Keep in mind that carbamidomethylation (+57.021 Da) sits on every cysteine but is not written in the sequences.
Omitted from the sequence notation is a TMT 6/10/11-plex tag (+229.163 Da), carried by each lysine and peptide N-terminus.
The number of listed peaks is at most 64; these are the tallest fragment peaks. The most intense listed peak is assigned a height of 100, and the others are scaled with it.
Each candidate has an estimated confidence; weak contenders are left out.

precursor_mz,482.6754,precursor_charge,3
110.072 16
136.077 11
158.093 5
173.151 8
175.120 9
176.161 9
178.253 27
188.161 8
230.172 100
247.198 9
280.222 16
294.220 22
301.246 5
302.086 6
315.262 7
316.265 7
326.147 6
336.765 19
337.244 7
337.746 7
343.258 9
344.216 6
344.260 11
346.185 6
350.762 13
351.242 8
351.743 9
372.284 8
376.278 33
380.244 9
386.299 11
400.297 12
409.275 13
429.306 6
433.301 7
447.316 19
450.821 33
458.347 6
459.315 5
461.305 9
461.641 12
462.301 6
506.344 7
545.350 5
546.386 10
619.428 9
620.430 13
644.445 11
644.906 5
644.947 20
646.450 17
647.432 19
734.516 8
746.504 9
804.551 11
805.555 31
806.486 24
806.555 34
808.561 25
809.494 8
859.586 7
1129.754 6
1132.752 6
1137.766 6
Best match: KLVTVAK (prob. 99%)
Theoretical neutral mass: 1444.9950 Da; Mass error: +6.5 ppm; Explained intensity: 33%; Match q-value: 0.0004; Source protein: Methionine aminopeptidase (map, B8FQ36); Protein's organism: Desulfitobacterium hafniense; Observed mass: 1445.004 Da
Peak identities: {"230.172": "tag ion", "376.278": "y1", "450.821": "b4^2", "294.220": "b1^2", "447.316": "y2", "647.432": "y4", "350.762": "b2^2", "400.297": "b3^2", "546.386": "y3", "746.504": "y5", "859.586": "y6", "429.306": "y2-H2O"}

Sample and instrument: Organism: Desulfitobacterium hafniense DCB-2. The sample: strain: DCB-2; material: cells; extract: OFF-Gel peptide fraction; fraction: 12. Protein cleavage by trypsin. The instrument was Orbitrap Fusion Lumos, and the fragmentation method was HCD.